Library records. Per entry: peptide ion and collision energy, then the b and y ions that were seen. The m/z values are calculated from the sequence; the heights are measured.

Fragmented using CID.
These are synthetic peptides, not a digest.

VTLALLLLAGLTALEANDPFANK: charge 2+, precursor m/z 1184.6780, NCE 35
  mz:332.193 ab:2 "y(3)"
  mz:479.261 ab:8 "y(4)"
  mz:498.329 ab:3 "b(5)"
  mz:576.314 ab:65 "y(5)"
  mz:595.296 ab:12 "y(11)^2"
  mz:611.413 ab:3 "b(6)"
  mz:645.820 ab:13 "y(12)^2"
  mz:691.341 ab:30 "y(6)"
  mz:702.362 ab:2 "y(13)^2"
  mz:724.497 ab:23 "b(7)"
  mz:730.873 ab:2 "y(14)^2"
  mz:766.391 ab:2 "y(15)^2"
  mz:805.384 ab:40 "y(7)"
  mz:822.933 ab:5 "y(16)^2"
  mz:837.581 ab:19 "b(8)"
  mz:876.421 ab:100 "y(8)"
  mz:879.475 ab:10 "y(17)^2"
  mz:908.618 ab:19 "b(9)"
  mz:936.017 ab:2 "y(18)^2"
  mz:965.639 ab:47 "b(10)"
  mz:992.559 ab:14 "y(19)^2"
  mz:1005.464 ab:97 "y(9)"
  mz:1028.078 ab:9 "y(20)^2"
  mz:1078.723 ab:38 "b(11)"
  mz:1118.548 ab:67 "y(10)"
  mz:1135.144 ab:17 "y(22)^2"
  mz:1250.808 ab:16 "b(13)"
  mz:1290.632 ab:67 "y(12)"
  mz:1363.892 ab:52 "b(14)"
  mz:1403.717 ab:20 "y(13)"
  mz:1460.738 ab:69 "y(14)"
  mz:1492.935 ab:38 "b(15)"
  mz:1531.775 ab:7 "y(15)"
  mz:1563.972 ab:31 "b(16)"
  mz:1644.859 ab:5 "y(16)"
  mz:1678.015 ab:12 "b(17)"
  mz:1793.042 ab:12 "b(18)"
  mz:1890.095 ab:1 "b(19)"

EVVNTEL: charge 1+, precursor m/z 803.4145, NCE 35
  mz:328.187 ab:4 "b(3)"
  mz:362.192 ab:5 "y(3)"
  mz:442.230 ab:8 "b(4)"
  mz:476.235 ab:15 "y(4)"
  mz:543.277 ab:42 "b(5)"
  mz:575.304 ab:26 "y(5)"
  mz:672.320 ab:100 "b(6)"
  mz:674.372 ab:4 "y(6)"

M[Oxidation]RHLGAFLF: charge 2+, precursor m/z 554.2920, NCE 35
  mz:166.086 ab:6 "y(1)"
  mz:279.170 ab:6 "y(2)"
  mz:304.144 ab:2 "b(2)"
  mz:306.158 ab:1 "b(5)^2"
  mz:341.676 ab:10 "b(6)^2"
  mz:415.211 ab:79 "b(7)^2"
  mz:426.239 ab:5 "y(3)"
  mz:441.203 ab:6 "b(3)"
  mz:471.753 ab:100 "b(8)^2"
  mz:480.774 ab:5 "y(8)^2"
  mz:497.276 ab:2 "y(4)"
  mz:611.308 ab:3 "b(5)"
  mz:667.381 ab:2 "y(6)"
  mz:682.345 ab:11 "b(6)"
  mz:804.440 ab:3 "y(7)"
  mz:829.414 ab:14 "b(7)"
  mz:942.498 ab:8 "b(8)"

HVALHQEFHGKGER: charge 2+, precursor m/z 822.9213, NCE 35
  mz:237.135 ab:3 "b(2)"
  mz:304.162 ab:1 "y(2)"
  mz:308.172 ab:6 "b(3)"
  mz:361.183 ab:10 "y(3)"
  mz:421.256 ab:11 "b(4)"
  mz:489.278 ab:5 "y(4)"
  mz:546.299 ab:26 "y(5)"
  mz:558.315 ab:15 "b(5)"
  mz:612.797 ab:13 "y(10)^2"
  mz:669.339 ab:7 "y(11)^2"
  mz:683.358 ab:22 "y(6)"
  mz:686.373 ab:13 "b(6)"
  mz:704.858 ab:100 "y(12)^2"
  mz:735.865 ab:3 "b(13)^2"
  mz:754.392 ab:31 "y(13)^2"
  mz:815.416 ab:18 "b(7)"
  mz:830.427 ab:22 "y(7)"
  mz:959.469 ab:25 "y(8)"
  mz:962.484 ab:13 "b(8)"
  mz:1087.528 ab:42 "y(9)"
  mz:1099.543 ab:20 "b(9)"
  mz:1156.565 ab:6 "b(10)"
  mz:1224.587 ab:57 "y(10)"
  mz:1284.660 ab:11 "b(11)"
  mz:1337.671 ab:22 "y(11)"
  mz:1408.708 ab:41 "y(12)"
  mz:1470.724 ab:14 "b(13)"
  mz:1507.776 ab:1 "y(13)"

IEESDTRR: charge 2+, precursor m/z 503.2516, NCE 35
  mz:175.119 ab:45 "y(1)"
  mz:243.134 ab:24 "b(2)"
  mz:274.151 ab:3 "y(4)^2"
  mz:317.667 ab:42 "y(5)^2"
  mz:372.177 ab:12 "b(3)"
  mz:382.188 ab:100 "y(6)^2"
  mz:416.196 ab:6 "b(7)^2"
  mz:432.268 ab:52 "y(3)"
  mz:446.710 ab:24 "y(7)^2"
  mz:459.209 ab:6 "b(4)"
  mz:574.235 ab:21 "b(5)"
  mz:634.327 ab:6 "y(5)"
  mz:763.369 ab:6 "y(6)"
  mz:831.384 ab:15 "b(7)"

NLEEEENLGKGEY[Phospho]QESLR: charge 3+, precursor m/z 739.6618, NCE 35
  mz:228.134 ab:3 "b(2)"
  mz:357.177 ab:5 "b(3)"
  mz:375.235 ab:4 "y(3)"
  mz:486.219 ab:3 "b(4)"
  mz:504.278 ab:3 "y(4)"
  mz:531.219 ab:12 "y(8)^2"
  mz:595.266 ab:7 "y(9)^2"
  mz:615.262 ab:5 "b(5)"
  mz:623.777 ab:21 "y(10)^2"
  mz:632.336 ab:5 "y(5)"
  mz:671.810 ab:5 "b(12)^2"
  mz:680.319 ab:5 "y(11)^2"
  mz:793.325 ab:8 "b(13)^2"
  mz:801.862 ab:7 "y(13)^2"
  mz:857.354 ab:8 "b(14)^2"
  mz:858.348 ab:2 "b(7)"
  mz:866.383 ab:11 "y(14)^2"
  mz:875.366 ab:7 "y(6)"
  mz:921.875 ab:20 "b(15)^2"
  mz:930.904 ab:35 "y(15)^2"
  mz:971.432 ab:4 "b(8)"
  mz:995.425 ab:100 "y(16)^2"
  mz:1004.408 ab:2 "y(7)"
  mz:1028.453 ab:2 "b(9)"
  mz:1051.968 ab:2 "y(17)^2"
  mz:1061.430 ab:5 "y(8)"
  mz:1156.548 ab:4 "b(10)"

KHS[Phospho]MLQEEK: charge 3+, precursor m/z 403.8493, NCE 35
  mz:147.113 ab:3 "y(1)"
  mz:217.083 ab:1 "b(3)^2"
  mz:266.161 ab:3 "b(2)"
  mz:267.132 ab:6 "y(4)^2"
  mz:276.155 ab:13 "y(2)"
  mz:282.604 ab:1 "b(4)^2"
  mz:323.674 ab:100 "y(5)^2"
  mz:339.146 ab:9 "b(5)^2"
  mz:389.194 ab:15 "y(6)^2"
  mz:467.696 ab:16 "b(7)^2"
  mz:472.693 ab:3 "y(7)^2"
  mz:532.218 ab:6 "b(8)^2"
  mz:533.257 ab:14 "y(4)"
  mz:541.223 ab:5 "y(8)^2"
  mz:646.341 ab:2 "y(5)"
  mz:677.284 ab:1 "b(5)"

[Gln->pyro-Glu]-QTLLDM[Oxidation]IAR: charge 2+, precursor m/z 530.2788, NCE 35
  mz:175.119 ab:18 "y(1)"
  mz:246.156 ab:23 "y(2)"
  mz:311.155 ab:1 "y(5)^2"
  mz:326.171 ab:10 "b(3)"
  mz:359.240 ab:19 "y(3)"
  mz:367.697 ab:10 "y(6)^2"
  mz:424.239 ab:22 "y(7)^2"
  mz:439.255 ab:42 "b(4)"
  mz:474.763 ab:6 "y(8)^2"
  mz:506.276 ab:27 "y(4)"
  mz:554.282 ab:14 "b(5)"
  mz:621.302 ab:100 "y(5)"
  mz:701.317 ab:20 "b(6)"
  mz:734.387 ab:21 "y(6)"
  mz:814.401 ab:23 "b(7)"
  mz:847.471 ab:1 "y(7)"
  mz:885.439 ab:35 "b(8)"